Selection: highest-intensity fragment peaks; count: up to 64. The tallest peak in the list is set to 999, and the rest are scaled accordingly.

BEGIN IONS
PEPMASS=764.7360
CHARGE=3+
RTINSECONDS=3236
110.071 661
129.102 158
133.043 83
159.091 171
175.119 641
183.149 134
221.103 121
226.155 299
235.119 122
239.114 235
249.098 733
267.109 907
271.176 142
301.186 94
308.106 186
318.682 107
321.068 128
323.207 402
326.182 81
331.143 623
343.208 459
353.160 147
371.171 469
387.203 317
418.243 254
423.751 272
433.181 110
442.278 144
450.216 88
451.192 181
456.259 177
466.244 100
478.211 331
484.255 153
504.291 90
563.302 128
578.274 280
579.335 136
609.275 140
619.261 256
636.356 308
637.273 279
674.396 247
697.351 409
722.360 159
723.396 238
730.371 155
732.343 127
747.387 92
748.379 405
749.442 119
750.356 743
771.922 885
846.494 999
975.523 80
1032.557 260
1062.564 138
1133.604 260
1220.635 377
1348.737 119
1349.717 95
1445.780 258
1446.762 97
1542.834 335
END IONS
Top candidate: (ac)-SHPSWLPPKSTGEPLGHVPAR (confident, 99%)
PTMs: acetylation on the N-terminus
Elemental formula: C104H158N30O29
Calculated monoisotopic mass: 2291.1811 Da
Precursor error: +2.2 ppm
Share of listed intensity explained: 73%
Backbone bonds with an ion: 16 of 20
From protein: Lipoma-preferred partner (LPP, Q93052)
Location: 2-22
Species: Homo sapiens
Order not fixed by the main ion series: S1-H2, P3-S4, G12-E13, P19-A20
Assigned peaks: 846.494 (y8); 267.109 (b2); 771.922 (y15²⁺); 750.356 (b6); 249.098 (b2-H2O); 110.071 (immonium H); 175.119 (y1); 371.171 (internal-PSW); 343.208 (y3); 323.207 (internal-PPK); 1220.635 (y12); 1542.834 (y15); 387.203 (internal-SWL); 636.356 (y6); 226.155 (internal-PK); 637.273 (b5); 423.751 (y8²⁺); 1133.604 (y11); 1032.557 (y10); 1445.780 (y14); 619.261 (b5-H2O); 723.396 (y14²⁺); 239.114 (a2); 451.192 (b4); 159.091 (immonium W); 722.360 (a6); 484.255 (internal-PSWL); 353.160 (internal-PSW-H2O); 442.278 (y4); 609.275 (a5); 579.335 (y5); 732.343 (b6-H2O); 235.119 (internal-HP); 749.442 (y7); 1348.737 (y13); 433.181 (b4-H2O); 318.682 (y6²⁺); 504.291 (internal-PLGHV); 326.182 (y3-NH3)

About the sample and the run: The sample analysed here came from Homo sapiens. Sample conditions: clinical group: histologically normal; time: adult; material: gallbladder; extract: basic reversed-phase peptide fractionation; method: basic reversed-phase fractionation, LTQ Orbitrap Elite; fraction: 15. Digestion was done with trypsin. Fragmentation: HCD.